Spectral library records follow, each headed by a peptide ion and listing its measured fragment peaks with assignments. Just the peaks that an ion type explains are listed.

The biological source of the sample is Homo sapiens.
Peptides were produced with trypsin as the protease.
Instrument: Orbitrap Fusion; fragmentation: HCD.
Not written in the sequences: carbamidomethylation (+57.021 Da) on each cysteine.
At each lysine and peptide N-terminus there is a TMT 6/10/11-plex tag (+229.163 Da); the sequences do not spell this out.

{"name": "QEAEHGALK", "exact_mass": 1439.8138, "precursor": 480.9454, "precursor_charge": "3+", "mz": [102.05, 110.07, 195.09, 230.17, 249.10, 266.12, 267.11, 330.23, 358.23, 376.28, 377.74, 403.70, 412.71, 432.21, 441.22, 459.27, 467.73, 474.94, 476.74, 477.78, 487.27, 489.36, 530.31, 533.28, 558.31, 560.40, 617.42, 659.36, 687.35, 754.48, 824.41, 881.44, 952.47], "rel": [3, 62, 4, 11, 1, 2, 2, 1, 5, 29, 19, 3, 38, 2, 39, 2, 1, 6, 17, 1, 17, 34, 3, 3, 23, 27, 89, 17, 100, 6, 2, 1, 1], "label": ["imm(E)", "imm(H)", "internal-HG", "intact tag", "internal-EH-H2O", "internal-HGA", "internal-EH", "a1", "b1", "y1", "y5++", "b5-H2O++", "b5++", "b6-H2O++", "b6++", "a2", "b7-H2O++", "precursor-H2O+++", "b7++", "y7++", "b2", "y2", "a3", "b8++", "b3", "y3", "y4", "a4", "b4", "y5", "b5", "b6", "b7"]}
Posterior probability: 99%

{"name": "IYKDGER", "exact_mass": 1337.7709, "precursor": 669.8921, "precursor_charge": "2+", "mz": [112.09, 175.12, 230.17, 315.26, 343.25, 361.18, 476.21, 489.80, 498.77, 506.32, 582.84, 636.36, 660.89, 661.38, 833.47, 863.57, 978.60, 996.53], "rel": [3, 31, 29, 7, 12, 100, 3, 10, 2, 3, 9, 2, 46, 99, 3, 4, 86, 15], "label": ["imm(R-NH3)", "y1", "intact tag", "a1", "b1", "y3", "y4", "b4++", "y6++", "b2", "b6++", "internal-YKD", "precursor-H2O++", "precursor-NH3++", "y5", "b3", "b4", "y6"]}
Posterior probability: 90%
Other candidates: LYKDGER - 5%

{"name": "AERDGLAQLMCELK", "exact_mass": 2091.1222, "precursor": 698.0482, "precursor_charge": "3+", "mz": [133.04, 230.17, 293.68, 351.19, 376.28, 430.25, 471.76, 489.36, 535.79, 592.34, 618.40, 657.85, 692.04, 692.37, 701.38, 737.87, 741.37, 778.43, 802.39, 854.46, 858.93, 909.47, 925.49, 942.52, 1022.56, 1053.55, 1070.58, 1183.66, 1314.70, 1391.76], "rel": [4, 25, 8, 100, 48, 4, 6, 28, 40, 32, 24, 19, 5, 26, 16, 8, 7, 51, 14, 7, 4, 38, 6, 5, 15, 6, 11, 6, 4, 45], "label": ["imm(C(cam))", "intact tag", "b3++", "b4++", "y1", "b2", "b7++", "y2", "b8++", "b9++", "y3", "b10++", "precursor-H2O+++", "precursor-NH3+++", "b4", "b11++", "b5-NH3", "y4", "b12++", "b6-NH3", "b13++", "y5", "b7-NH3", "b7", "y6", "b8-NH3", "b8", "b9", "b10", "y10"]}
Posterior probability: 99%

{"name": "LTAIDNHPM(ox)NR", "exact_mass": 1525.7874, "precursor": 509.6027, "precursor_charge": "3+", "mz": [110.07, 175.12, 230.17, 235.13, 252.11, 267.13, 289.16, 303.66, 315.26, 335.66, 343.25, 360.68, 372.20, 392.68, 444.30, 469.25, 488.27, 488.61, 497.78, 503.93, 515.34, 533.25, 606.31, 628.42, 743.45, 829.50, 857.49], "rel": [94, 17, 29, 5, 10, 8, 7, 8, 6, 5, 14, 7, 6, 6, 12, 100, 21, 24, 6, 12, 38, 61, 6, 16, 65, 8, 61], "label": ["imm(H)", "y1", "intact tag", "y4-CH4SO++", "internal-NH", "y4++", "y2", "y5-CH4SO++", "a1", "y5++", "b1", "y6-CH4SO++", "y3-CH4SO", "y6++", "b2", "y4-CH4SO", "precursor-CH4SO+++", "precursor-CH4SO+++ M+1", "b7++", "precursor-NH3+++", "b3", "y4", "y5-CH4SO", "b4", "b5", "a6", "b6"]}
Posterior probability: 99%

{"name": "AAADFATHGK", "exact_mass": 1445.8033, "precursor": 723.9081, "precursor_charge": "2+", "mz": [110.07, 230.17, 273.21, 301.21, 344.25, 372.24, 376.28, 433.30, 443.28, 558.31, 570.36, 573.81, 671.40, 705.38, 714.90, 715.41, 742.44, 776.42, 859.45, 877.46, 889.51, 986.53, 996.51, 1004.54, 1014.52, 1071.54, 1075.57, 1146.61], "rel": [12, 69, 13, 32, 6, 22, 28, 60, 18, 100, 49, 8, 34, 30, 28, 30, 27, 35, 12, 39, 74, 10, 5, 21, 22, 9, 27, 30], "label": ["imm(H)", "intact tag", "a1", "b1", "a2", "b2", "y1", "y2", "b3", "b4", "y3", "y9++", "y4", "b5", "precursor-H2O++", "precursor-H2O++ M+1", "y5", "b6", "b7-H2O", "b7", "y6", "y7-H2O", "b8-H2O", "y7", "b8", "b9", "y8", "y9"]}
Posterior probability: 99%